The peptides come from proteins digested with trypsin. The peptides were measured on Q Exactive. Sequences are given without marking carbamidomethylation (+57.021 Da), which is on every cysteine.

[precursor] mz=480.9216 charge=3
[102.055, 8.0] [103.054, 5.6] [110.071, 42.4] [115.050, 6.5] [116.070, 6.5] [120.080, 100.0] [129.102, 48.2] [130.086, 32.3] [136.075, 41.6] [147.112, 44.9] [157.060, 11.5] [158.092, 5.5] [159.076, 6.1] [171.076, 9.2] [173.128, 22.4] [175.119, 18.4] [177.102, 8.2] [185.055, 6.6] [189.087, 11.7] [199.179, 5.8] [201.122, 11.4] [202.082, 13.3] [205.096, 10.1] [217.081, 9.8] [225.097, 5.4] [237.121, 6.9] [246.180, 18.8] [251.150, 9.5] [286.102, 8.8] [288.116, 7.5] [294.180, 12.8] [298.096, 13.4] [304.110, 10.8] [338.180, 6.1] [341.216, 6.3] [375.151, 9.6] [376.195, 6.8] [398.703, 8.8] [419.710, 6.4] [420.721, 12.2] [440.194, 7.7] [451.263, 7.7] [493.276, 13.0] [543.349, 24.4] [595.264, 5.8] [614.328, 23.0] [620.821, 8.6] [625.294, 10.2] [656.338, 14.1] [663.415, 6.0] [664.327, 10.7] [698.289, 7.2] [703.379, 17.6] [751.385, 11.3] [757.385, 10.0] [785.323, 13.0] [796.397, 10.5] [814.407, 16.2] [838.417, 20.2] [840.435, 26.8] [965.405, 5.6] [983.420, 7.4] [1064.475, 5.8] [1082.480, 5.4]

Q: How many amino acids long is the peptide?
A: Length: 13 residues.

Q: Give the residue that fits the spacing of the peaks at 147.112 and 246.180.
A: The gap comes to 99.068. The residue that fits is valine (V), residue mass 99.068.

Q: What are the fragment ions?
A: 147.112 = y1 +K | 246.180 = y2 +V | 173.128 = y3^2 +V | 543.349 = y5 +PT | 703.379 = y6 +C | 840.435 = y7 +H | 420.721 = y7^2 | 620.821 = y11^2 | 201.122 = b2 +IS | 129.102 = y1-18 | 130.086 = y1-17 | 286.102 = internal STD-18 | 288.116 = internal TDA | 304.110 = internal STD | 375.151 = internal STDA | 110.071 = imm(H)

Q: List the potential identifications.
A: ISTDALHCPTVVK, high, 99%

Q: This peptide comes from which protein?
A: Mitochondria-eating protein (MEDL_34499, A0A8S3SQH1), residues 306 to 318; number of other genes with the same peptide: 1.